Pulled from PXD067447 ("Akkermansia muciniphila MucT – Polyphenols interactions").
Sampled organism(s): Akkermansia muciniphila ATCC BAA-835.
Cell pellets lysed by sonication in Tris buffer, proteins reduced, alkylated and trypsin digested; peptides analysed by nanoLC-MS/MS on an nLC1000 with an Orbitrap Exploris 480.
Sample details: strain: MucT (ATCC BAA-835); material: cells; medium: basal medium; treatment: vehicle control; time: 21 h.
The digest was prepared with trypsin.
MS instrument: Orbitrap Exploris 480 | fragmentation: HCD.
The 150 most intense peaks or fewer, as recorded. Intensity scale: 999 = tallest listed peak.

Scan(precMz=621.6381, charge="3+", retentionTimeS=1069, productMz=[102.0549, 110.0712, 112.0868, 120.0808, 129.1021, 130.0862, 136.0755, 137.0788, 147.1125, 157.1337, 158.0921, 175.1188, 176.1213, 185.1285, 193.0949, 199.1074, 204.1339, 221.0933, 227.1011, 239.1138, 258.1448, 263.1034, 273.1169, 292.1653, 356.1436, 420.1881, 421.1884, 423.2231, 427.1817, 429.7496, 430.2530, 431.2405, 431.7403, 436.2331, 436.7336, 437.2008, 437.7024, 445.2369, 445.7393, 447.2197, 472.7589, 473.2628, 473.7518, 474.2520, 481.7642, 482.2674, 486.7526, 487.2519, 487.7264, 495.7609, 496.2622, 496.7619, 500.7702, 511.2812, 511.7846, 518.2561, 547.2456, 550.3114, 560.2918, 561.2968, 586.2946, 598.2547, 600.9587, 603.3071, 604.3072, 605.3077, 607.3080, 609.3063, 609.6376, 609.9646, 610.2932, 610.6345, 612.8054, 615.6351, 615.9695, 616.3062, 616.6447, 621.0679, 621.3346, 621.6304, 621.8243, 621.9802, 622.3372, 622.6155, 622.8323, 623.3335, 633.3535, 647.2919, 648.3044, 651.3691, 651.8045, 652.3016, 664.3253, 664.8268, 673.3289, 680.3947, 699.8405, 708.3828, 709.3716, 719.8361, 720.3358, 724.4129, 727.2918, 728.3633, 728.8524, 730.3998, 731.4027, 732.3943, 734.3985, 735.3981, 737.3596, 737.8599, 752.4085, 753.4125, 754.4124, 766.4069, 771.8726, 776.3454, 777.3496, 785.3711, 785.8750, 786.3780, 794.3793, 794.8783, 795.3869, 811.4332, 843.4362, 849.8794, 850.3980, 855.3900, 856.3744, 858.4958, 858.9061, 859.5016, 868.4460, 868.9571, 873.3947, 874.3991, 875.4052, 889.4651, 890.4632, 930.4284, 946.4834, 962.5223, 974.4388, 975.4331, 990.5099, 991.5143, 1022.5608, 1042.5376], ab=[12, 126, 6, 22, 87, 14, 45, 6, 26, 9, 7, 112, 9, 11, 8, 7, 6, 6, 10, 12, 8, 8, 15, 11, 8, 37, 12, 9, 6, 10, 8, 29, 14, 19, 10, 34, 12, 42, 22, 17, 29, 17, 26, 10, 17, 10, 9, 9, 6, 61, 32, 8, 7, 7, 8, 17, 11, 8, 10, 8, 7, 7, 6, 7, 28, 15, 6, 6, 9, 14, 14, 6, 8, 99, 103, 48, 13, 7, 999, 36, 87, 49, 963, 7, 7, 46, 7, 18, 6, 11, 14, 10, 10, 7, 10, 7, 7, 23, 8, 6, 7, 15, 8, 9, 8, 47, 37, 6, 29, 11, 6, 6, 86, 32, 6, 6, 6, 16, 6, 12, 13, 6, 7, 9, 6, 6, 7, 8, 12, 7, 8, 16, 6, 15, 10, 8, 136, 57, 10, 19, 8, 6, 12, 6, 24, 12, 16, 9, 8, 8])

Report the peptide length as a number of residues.
Peptide length = 16 residues.

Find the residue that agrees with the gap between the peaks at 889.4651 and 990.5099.
Difference 101.0448, in line with threonine (T) (residue mass 101.0477).

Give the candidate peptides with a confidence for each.
RFVFTTHTPEEAGNEK - 0.99

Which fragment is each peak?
{"147.1125": "y1", "447.2197": "y4", "518.2561": "y5", "776.3454": "y7", "873.3947": "y8", "437.2008": "y8^2", "974.4388": "y9", "487.7264": "y9^2", "550.3114": "b4", "752.4085": "b6", "889.4651": "b7", "445.2369": "b7^2", "990.5099": "b8", "495.7609": "b8^2", "673.3289": "b11^2", "737.3596": "b13^2", "794.3793": "b14^2", "858.9061": "b15^2", "129.1021": "y1-18", "130.0862": "y1-17", "258.1448": "y2-18", "855.3900": "y8-18", "856.3744": "y8-17", "547.2456": "y10-18^2", "633.3535": "b5-18", "734.3985": "b6-18", "436.2331": "b7-18^2", "486.7526": "b8-18^2", "664.3253": "b11-18^2", "699.8405": "b12-18^2", "728.8524": "b13-17^2", "785.3711": "b14-18^2", "724.4129": "a6", "962.5223": "a8", "615.6351": "p-18^3", "199.1074": "int TP", "227.1011": "int PE", "239.1138": "int TH", "356.1436": "int PEE", "427.1817": "int PEEA", "102.0549": "Imm-E", "110.0712": "Imm-H", "112.0868": "Imm-R-17", "120.0808": "Imm-F", "436.7336": "b7-18^2 13C", "437.7024": "y8^2 13C", "445.7393": "b7^2 13C", "487.2519": "b8-18^2 13C", "496.2622": "b8^2 13C", "496.7619": "b8^2 13C2", "615.9695": "p-18^3 13C", "616.3062": "p-18^3 13C2", "616.6447": "p-18^3 13C3", "664.8268": "b11-18^2 13C", "735.3981": "b6-18 13C", "737.8599": "b13^2 13C", "753.4125": "b6 13C", "754.4124": "b6 13C2", "777.3496": "y7 13C", "785.8750": "b14-18^2 13C", "786.3780": "b14-18^2 13C2", "794.8783": "b14^2 13C", "795.3869": "b14^2 13C2", "874.3991": "y8 13C", "875.4052": "y8 13C2", "890.4632": "b7 13C", "991.5143": "b8 13C"}

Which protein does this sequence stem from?
Alpha-glucan phosphorylase (Amuc_0235, B2UMC9), residues 210 to 225.